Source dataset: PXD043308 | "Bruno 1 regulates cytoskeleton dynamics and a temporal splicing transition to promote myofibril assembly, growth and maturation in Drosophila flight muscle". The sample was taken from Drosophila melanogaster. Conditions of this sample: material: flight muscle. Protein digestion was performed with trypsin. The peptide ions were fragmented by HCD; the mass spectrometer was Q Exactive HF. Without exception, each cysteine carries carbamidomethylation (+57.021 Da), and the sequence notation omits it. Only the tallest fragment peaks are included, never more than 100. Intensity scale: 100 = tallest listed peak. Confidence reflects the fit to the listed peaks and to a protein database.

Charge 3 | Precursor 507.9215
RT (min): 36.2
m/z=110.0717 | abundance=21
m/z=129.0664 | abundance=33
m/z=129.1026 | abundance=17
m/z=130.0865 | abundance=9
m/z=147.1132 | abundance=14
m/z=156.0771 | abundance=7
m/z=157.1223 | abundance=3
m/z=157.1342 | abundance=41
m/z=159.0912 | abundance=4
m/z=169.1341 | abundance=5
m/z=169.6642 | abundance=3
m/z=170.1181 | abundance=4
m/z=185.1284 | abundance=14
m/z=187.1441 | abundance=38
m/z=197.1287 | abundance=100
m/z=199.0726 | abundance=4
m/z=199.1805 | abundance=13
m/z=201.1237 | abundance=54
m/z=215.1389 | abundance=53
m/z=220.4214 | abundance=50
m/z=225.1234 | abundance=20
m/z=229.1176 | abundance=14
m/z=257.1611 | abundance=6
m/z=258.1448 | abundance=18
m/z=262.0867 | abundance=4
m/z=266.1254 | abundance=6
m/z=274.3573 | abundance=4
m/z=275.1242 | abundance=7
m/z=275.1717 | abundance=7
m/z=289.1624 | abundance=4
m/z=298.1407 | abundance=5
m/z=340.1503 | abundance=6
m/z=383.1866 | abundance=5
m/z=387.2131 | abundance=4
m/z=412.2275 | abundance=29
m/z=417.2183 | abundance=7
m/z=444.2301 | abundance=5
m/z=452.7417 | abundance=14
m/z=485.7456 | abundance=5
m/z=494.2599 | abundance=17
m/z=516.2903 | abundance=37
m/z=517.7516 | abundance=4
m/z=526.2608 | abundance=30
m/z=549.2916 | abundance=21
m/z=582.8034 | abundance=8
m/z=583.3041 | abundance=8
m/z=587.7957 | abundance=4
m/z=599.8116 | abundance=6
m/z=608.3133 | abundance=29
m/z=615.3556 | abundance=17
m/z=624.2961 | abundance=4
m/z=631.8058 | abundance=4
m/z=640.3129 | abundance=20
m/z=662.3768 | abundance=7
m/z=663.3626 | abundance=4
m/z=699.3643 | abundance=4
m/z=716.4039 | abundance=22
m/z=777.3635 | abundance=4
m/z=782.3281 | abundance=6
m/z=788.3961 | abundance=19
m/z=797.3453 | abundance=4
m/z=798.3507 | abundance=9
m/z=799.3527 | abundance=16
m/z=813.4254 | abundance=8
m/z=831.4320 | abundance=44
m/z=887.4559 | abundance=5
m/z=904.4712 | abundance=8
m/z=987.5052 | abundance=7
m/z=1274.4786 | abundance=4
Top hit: EIDIM[+15.9949]NQLHHQK
Probability correct: 99%
PTMs: oxidation on M5
Molecular formula: C64H104N20O21S
Calculated monoisotopic mass: 1520.7406 Da
Bonds covered: 9 of 11
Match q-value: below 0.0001
Source protein: Bent, isoform F (bt, D1YSG0)
Position in protein: 8034-8045
Species: Drosophila melanogaster
Annotated peaks: [(110.0717, "immonium H"), (129.1026, "y1-H2O"), (130.0865, "y1-NH3"), (147.1132, "y1"), (215.1389, "a2"), (225.1234, "b2-H2O"), (257.1611, "y2-H2O"), (258.1448, "y2-NH3"), (275.1717, "y2"), (340.1503, "b3-H2O"), (387.2131, "y6-NH3^2+"), (412.2275, "y3"), (444.2301, "y7-NH3^2+"), (452.7417, "y7^2+"), (494.2599, "y8-CH4SO^2+"), (517.7516, "y8-NH3^2+"), (526.2608, "y8^2+"), (549.2916, "y4"), (582.8034, "y9^2+"), (583.3041, "y9^2+ 13C"), (608.3133, "y10-CH4SO^2+"), (624.2961, "b10^2+"), (631.8058, "y10-NH3^2+"), (640.3129, "y10^2+"), (662.3768, "y5"), (887.4559, "y7-NH3"), (904.4712, "y7")]